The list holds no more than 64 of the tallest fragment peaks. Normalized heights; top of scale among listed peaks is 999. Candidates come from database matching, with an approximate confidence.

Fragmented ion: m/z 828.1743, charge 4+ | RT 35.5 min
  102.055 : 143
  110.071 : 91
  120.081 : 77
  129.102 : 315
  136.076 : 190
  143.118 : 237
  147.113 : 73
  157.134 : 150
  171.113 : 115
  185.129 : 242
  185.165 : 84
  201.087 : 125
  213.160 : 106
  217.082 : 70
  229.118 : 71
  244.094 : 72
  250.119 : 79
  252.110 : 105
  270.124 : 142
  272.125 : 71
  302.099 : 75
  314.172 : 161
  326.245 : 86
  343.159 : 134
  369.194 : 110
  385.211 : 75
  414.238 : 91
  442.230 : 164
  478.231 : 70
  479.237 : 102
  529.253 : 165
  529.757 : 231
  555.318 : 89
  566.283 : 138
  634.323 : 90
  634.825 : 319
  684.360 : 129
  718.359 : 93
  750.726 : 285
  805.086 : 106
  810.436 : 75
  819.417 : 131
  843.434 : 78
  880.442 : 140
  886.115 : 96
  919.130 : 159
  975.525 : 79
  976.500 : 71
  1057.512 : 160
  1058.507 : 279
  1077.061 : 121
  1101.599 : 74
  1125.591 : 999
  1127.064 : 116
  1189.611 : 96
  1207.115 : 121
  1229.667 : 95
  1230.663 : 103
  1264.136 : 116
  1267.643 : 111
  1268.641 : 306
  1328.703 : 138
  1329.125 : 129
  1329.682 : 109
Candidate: IAEAGIVENYPGFESIKGFELAQKFSEHAK
Posterior probability: 90%
Not ruled out: none
PTMs: none
Precursor mass error: -1.1 ppm
Share of listed intensity explained: 57%
Bond coverage: 13 of 29
Source protein: Thioredoxin reductase (trxB, Q6LYN1)
Residues: 40-69
Taxon: Methanococcus maripaludis
Residues the ladder does not order: I1-A2, G12-I16, K17-K24, F25-A29
Annotation:
  102.055 : 143 [E immonium]
  110.071 : 91 [H immonium]
  120.081 : 77 [F immonium]
  129.102 : 315 [y1-H2O]
  136.076 : 190 [Y immonium]
  143.118 : 237 [internal-GI-CO]
  147.113 : 73 [y1]
  157.134 : 150 [a2]
  171.113 : 115 [internal-GI]
  185.129 : 242 [b2]
  185.165 : 84 [internal-IV-CO]
  201.087 : 125 [internal-AE]
  213.160 : 106 [internal-IV]
  217.082 : 70 [internal-ES]
  229.118 : 71 [internal-VE]
  244.094 : 72 [internal-EN]
  250.119 : 79 [n/a]
  252.110 : 105 [n/a]
  270.124 : 142 [n/a]
  272.125 : 71 [internal-AEA]
  302.099 : 75 [n/a]
  314.172 : 161 [b3]
  326.245 : 86 [n/a]
  343.159 : 134 [n/a]
  369.194 : 110 [n/a]
  385.211 : 75 [b4]
  414.238 : 91 [a5]
  442.230 : 164 [b5]
  478.231 : 70 [n/a]
  479.237 : 102 [y8-NH3²⁺]
  529.253 : 165 [n/a]
  529.757 : 231 [n/a]
  555.318 : 89 [b6]
  566.283 : 138 [n/a]
  634.323 : 90 [n/a]
  634.825 : 319 [n/a]
  684.360 : 129 [n/a]
  718.359 : 93 [y6]
  750.726 : 285 [y20³⁺]
  805.086 : 106 [y21³⁺]
  810.436 : 75 [y14²⁺]
  819.417 : 131 [n/a]
  843.434 : 78 [n/a]
  880.442 : 140 [b9-NH3]
  886.115 : 96 [y23³⁺]
  919.130 : 159 [y24³⁺]
  975.525 : 79 [n/a]
  976.500 : 71 [n/a]
  1057.512 : 160 [n/a]
  1058.507 : 279 [n/a]
  1077.061 : 121 [y19²⁺]
  1101.599 : 74 [n/a]
  1125.591 : 999 [y20²⁺]
  1127.064 : 116 [n/a]
  1189.611 : 96 [n/a]
  1207.115 : 121 [y21²⁺]
  1229.667 : 95 [n/a]
  1230.663 : 103 [n/a]
  1264.136 : 116 [y22²⁺]
  1267.643 : 111 [n/a]
  1268.641 : 306 [n/a]
  1328.703 : 138 [n/a]
  1329.125 : 129 [n/a]
  1329.682 : 109 [n/a]

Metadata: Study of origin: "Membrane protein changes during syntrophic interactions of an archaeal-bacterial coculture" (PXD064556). The study's record names Nitratidesulfovibrio vulgaris str. Hildenborough and Methanococcus maripaludis S2. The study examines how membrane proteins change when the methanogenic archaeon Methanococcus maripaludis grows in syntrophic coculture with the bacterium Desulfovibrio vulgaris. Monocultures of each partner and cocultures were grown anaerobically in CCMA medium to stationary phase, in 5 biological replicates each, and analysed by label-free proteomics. Conditions of this sample: treatment: monoculture; material: whole cells; medium: CCMA medium, anaerobic, 37 °C; time: stationary phase. The digestion used trypsin. Mass spectrometer: Orbitrap Exploris 480. Fragmentation method: HCD.